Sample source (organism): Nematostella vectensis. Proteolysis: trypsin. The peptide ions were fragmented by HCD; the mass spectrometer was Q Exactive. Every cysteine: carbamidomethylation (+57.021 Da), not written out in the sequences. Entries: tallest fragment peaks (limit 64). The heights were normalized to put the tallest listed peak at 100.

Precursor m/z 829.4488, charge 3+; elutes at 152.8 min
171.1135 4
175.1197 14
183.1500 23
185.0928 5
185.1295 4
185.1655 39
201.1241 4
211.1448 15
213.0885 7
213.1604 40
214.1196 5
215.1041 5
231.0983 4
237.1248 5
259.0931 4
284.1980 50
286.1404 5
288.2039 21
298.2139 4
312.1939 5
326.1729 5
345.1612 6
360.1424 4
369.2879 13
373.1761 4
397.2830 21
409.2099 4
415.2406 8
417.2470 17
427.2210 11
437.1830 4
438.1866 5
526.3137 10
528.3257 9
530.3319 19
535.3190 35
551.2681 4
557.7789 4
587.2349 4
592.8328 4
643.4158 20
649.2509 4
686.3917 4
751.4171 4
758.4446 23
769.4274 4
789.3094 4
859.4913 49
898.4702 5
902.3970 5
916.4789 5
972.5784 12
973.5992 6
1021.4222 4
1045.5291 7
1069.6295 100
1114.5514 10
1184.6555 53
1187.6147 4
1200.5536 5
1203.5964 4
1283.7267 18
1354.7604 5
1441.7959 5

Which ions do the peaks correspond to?
internal AV at 171.1135 | y1 at 175.1197 | internal PL-CO at 183.1500 | internal DP-CO at 185.0928 | internal IA at 185.1295 | a2 at 185.1655 | internal PL at 211.1448 | internal DP at 213.0885 | b2 at 213.1604 | internal VD at 215.1041 | internal TE at 231.0983 | internal EE at 259.0931 | b3 at 284.1980 | internal AVD at 286.1404 | y2 at 288.2039 | internal IAI at 298.2139 | internal PLT at 312.1939 | internal DPL at 326.1729 | internal TEE at 360.1424 | a4 at 369.2879 | internal SAVD at 373.1761 | b4 at 397.2830 | y3 at 417.2470 | internal DPLT at 427.2210 | y9-H2O++ at 526.3137 | b5 at 528.3257 | y4 at 530.3319 | y9++ at 535.3190 | y10++ at 592.8328 | y5 at 643.4158 | b7 at 686.3917 | y6 at 758.4446 | b8-H2O at 769.4274 | y7 at 859.4913 | b9-H2O at 898.4702 | b9 at 916.4789 | y8 at 972.5784 | b10 at 1045.5291 | y9 at 1069.6295 | b11-H2O at 1114.5514 | y10 at 1184.6555 | b12 at 1203.5964 | y11 at 1283.7267 | y12 at 1354.7604 | y13 at 1441.7959

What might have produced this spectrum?
VIAIMGTTEESAVDPLTDILELR
Confidence: 0.99

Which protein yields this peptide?
Uncharacterized protein (NEMVEDRAFT_v1g70058, A7S7J4), residues 343 to 365 (shared; other genes: 2).

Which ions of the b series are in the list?
b2, b3, b4, b5, b7, b9, b10 and b12.

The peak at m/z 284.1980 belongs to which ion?
m/z: 284.1980 | Ion: b3 | Description: the first 3 residues (VIA), charge 1+

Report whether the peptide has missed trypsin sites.
There are none.